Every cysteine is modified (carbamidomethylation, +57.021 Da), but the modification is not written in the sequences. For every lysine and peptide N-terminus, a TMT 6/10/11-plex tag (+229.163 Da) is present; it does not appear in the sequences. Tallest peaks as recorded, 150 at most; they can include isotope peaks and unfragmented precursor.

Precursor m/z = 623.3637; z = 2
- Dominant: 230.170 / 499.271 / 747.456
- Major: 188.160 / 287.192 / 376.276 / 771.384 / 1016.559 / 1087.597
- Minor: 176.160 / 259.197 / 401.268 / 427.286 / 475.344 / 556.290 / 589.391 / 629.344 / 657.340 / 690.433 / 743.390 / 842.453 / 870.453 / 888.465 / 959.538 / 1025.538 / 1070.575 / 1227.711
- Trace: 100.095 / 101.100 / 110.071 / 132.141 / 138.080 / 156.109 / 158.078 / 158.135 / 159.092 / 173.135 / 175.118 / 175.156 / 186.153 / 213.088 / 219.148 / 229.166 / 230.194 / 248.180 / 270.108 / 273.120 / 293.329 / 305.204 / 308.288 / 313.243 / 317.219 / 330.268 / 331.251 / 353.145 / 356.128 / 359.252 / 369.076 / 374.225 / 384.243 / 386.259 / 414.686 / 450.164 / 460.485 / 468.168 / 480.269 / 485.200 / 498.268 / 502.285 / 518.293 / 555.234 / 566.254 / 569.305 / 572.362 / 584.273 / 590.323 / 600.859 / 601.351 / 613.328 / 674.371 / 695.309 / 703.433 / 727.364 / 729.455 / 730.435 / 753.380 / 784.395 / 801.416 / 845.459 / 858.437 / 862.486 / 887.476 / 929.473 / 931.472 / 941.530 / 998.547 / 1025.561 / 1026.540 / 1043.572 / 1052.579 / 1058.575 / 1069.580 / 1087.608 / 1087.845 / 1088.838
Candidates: {"GPDGTNVK": "confident"}
PTMs: only the fixed ones
Elemental formula: C48[13C]8H94N12[15N]2O17
Calculated monoisotopic mass: 1244.7130 Da
Precursor error: -0.2 ppm
Explained intensity: 68%
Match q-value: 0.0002
Taxon: Homo sapiens
Precursor neutral mass: 1244.713 Da
Order not fixed by the main ion series: none
Identified fragments:
213.09	int PD
230.17	cleaved tag
259.20	a1
270.11	int PDG
273.12	int GTN
287.19	b1
359.25	y1-NH3
376.28	y1
384.24	b2
475.34	y2
480.27	y7++
485.20	int PDGTN
499.27	b3
556.29	b4
572.36	y3-NH3
589.39	y3
629.34	a5
657.34	b5
690.43	y4
730.44	y5-NH3
743.39	a6
747.46	y5
771.38	b6
842.45	a7
845.46	y6-NH3
862.49	y6
870.45	b7
941.53	y7-H2O
959.54	y7

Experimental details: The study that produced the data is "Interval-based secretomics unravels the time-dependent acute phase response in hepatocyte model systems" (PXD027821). Species sampled: Homo sapiens. Conditions of this sample: material: secretome (cell culture supernatant). The protease used was trypsin. Instrument used: Q Exactive.